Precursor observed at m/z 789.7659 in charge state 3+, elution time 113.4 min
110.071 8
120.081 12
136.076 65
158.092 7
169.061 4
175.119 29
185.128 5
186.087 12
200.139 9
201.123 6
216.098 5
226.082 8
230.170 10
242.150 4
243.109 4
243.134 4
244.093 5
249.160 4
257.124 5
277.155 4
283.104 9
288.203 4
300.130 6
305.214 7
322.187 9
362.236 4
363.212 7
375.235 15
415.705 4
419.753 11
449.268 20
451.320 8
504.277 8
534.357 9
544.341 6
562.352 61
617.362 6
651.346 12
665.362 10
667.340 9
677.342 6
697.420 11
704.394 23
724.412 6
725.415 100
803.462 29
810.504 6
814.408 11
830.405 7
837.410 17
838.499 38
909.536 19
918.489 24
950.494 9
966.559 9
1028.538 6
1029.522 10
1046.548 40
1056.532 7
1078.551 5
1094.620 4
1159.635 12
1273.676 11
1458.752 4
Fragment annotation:
b(4): 725.42
immonium Y: 136.08
b(3): 562.35
y(9): 1046.55
b(5): 838.50
y(7): 803.46
y(1): 175.12
y(8): 918.49
y(6): 704.39
b(2): 449.27
b(6): 909.54
y(3): 375.24
y(10): 1159.64
GQ internal: 186.09
a(4): 697.42
y(11): 1273.68
y(9)-NH3: 1029.52
a(3): 534.36
b(7): 966.56
y(4): 504.28
intact tag: 305.21
y(1)-NH3: 158.09
SI internal: 201.12
y(9)-H2O: 1028.54
a(5): 810.50
y(5): 617.36
GQN internal: 300.13
b(3)-H2O: 544.34
QD-CO internal: 216.10
QD internal: 244.09
AGQ internal: 257.12
LA internal: 185.13
QN internal: 243.11
LE internal: 243.13
y(13): 1458.75
IY-CO internal: 249.16
IY internal: 277.16
b(8): 1094.62
b(1): 362.24
IQ internal: 242.15
y(2): 288.20
Potential peptides:
* [TMTpro]-GSIYLAGQNIQDVSLESLR, 99%
Calculated mass: 2366.2766 Da
Share of listed intensity explained: 77%
Protein match: Iron-sulfur clusters transporter ABCB7, mitochondrial (ABCB7, O75027)
Residues: 527-545
Precursor neutral mass: 2366.276 Da
Stretches of unproven order: none

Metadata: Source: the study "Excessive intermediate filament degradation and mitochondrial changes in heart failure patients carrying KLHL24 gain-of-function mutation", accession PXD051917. Sample from Homo sapiens. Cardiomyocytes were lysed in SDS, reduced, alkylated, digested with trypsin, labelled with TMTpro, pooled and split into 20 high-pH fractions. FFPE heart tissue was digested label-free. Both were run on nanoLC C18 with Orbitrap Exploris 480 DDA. The proteins were cleaved with trypsin. MS instrument: Orbitrap Exploris 480 | fragmentation: HCD.